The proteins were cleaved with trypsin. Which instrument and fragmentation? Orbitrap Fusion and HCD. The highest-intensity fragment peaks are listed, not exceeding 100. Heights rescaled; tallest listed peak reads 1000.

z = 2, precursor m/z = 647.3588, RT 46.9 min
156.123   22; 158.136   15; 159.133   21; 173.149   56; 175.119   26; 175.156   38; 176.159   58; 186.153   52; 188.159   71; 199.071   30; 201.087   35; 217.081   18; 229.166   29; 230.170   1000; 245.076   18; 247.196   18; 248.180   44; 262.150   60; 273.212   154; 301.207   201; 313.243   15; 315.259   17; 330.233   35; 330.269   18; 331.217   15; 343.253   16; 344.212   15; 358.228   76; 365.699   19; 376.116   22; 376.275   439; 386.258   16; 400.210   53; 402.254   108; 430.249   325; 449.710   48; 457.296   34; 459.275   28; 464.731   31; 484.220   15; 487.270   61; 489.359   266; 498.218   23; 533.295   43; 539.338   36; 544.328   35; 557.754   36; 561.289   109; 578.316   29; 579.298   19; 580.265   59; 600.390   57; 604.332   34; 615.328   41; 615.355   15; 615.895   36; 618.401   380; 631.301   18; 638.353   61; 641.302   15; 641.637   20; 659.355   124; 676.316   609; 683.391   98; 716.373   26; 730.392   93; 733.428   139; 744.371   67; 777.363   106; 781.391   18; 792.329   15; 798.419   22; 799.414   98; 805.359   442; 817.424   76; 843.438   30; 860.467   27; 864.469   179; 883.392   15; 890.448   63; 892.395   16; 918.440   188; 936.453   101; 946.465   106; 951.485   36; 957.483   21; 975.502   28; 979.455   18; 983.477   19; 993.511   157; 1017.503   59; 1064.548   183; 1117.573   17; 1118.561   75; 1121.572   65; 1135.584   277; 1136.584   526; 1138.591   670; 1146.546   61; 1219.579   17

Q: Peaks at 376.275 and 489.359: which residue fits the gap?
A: A difference of 113.084 is observed; it matches leucine or isoleucine (L/I), residue mass 113.084.

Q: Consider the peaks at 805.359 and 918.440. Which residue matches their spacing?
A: Subtraction gives 113.081, which matches the residue mass of leucine or isoleucine (L/I) (113.084).

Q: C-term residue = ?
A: Lysine (K)

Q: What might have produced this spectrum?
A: (+229.16)-AEMDELK(+229.16) [high, 99%]

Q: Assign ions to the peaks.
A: 376.275 y1+ | 489.359 y2+ | 618.401 y3+ | 733.428 y4+ | 864.469 y5+ | 993.511 y6+ | 301.207 b1+ | 430.249 b2+ | 561.289 b3+ | 676.316 b4+ | 805.359 b5+ | 918.440 b6+ | 600.390 y3-H2O+ | 975.502 y6-H2O+ | 273.212 a1+ | 402.254 a2+ | 533.295 a3+ | 777.363 a5+ | 890.448 a6+ | 638.353 precursor-H2O++ | 217.081 internal DE-CO | 245.076 internal DE | 376.116 internal EMD | 230.170 cleaved tag

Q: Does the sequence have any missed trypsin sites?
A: The peptide contains none.

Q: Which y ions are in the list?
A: y1, y2, y3, y4, y5 and y6.